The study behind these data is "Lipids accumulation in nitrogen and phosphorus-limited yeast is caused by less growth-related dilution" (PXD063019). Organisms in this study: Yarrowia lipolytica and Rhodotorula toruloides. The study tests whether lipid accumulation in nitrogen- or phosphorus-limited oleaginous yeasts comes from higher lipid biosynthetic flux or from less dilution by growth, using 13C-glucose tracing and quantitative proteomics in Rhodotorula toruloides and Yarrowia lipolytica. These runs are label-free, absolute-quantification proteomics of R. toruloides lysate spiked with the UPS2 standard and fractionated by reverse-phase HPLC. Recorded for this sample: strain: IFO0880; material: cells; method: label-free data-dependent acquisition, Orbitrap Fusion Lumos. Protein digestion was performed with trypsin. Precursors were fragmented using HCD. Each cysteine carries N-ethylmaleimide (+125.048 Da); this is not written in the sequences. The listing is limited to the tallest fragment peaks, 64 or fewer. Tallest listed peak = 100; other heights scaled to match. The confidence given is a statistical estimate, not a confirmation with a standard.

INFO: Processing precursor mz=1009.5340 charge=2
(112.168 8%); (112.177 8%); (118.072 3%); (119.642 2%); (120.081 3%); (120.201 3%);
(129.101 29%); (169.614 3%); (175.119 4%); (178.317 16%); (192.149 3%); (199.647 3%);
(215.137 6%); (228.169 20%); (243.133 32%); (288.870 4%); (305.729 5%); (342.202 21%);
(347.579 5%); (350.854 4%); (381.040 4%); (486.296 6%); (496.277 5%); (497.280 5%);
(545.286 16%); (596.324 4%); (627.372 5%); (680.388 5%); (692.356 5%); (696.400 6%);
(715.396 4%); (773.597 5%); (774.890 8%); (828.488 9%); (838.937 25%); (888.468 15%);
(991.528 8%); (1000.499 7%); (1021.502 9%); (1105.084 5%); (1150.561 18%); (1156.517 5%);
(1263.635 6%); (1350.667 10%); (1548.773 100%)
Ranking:
1. IEVKPTSIESEIFPAMAR [99%]
Chemical formula: C90H148N22O28S
Cleavages seen: 10 of 17
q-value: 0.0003
Observed mass: 2017.053 Da
Fragment ions:
m/z 120.081: immonium F
m/z 175.119: y(1)
m/z 215.137: a(2)
m/z 228.169: int(VK)
m/z 243.133: b(2)
m/z 342.202: b(3)
m/z 545.286: y(5)
m/z 692.356: y(6)
m/z 774.890: y(14)(2+)
m/z 838.937: y(15)(2+)
m/z 888.468: y(16)(2+)
m/z 1021.502: y(9)
m/z 1150.561: y(10)
m/z 1263.635: y(11)
m/z 1350.667: y(12)
m/z 1548.773: y(14)